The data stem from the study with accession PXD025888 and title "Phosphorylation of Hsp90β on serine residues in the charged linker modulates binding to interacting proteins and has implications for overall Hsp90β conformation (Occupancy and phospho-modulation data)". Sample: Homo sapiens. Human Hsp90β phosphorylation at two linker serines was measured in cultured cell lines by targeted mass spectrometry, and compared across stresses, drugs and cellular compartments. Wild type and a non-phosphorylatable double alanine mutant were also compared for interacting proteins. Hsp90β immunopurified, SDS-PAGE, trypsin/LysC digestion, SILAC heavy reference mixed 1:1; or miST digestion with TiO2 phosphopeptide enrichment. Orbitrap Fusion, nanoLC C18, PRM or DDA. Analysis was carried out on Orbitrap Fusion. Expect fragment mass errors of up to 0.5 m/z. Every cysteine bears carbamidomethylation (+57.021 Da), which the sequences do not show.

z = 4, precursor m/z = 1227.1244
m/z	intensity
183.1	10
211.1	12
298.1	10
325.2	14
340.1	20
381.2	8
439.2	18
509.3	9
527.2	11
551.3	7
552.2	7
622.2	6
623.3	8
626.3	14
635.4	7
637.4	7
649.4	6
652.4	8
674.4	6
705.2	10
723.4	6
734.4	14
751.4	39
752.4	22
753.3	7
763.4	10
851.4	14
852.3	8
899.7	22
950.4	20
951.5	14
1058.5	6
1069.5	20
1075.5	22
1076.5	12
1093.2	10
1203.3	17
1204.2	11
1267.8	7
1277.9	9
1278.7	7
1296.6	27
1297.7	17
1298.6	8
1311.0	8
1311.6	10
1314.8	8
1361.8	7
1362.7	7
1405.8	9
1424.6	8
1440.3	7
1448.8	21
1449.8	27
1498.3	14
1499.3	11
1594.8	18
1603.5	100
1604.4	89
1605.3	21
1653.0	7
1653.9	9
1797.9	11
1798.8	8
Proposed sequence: unknown
Observed mass: 4904.468 Da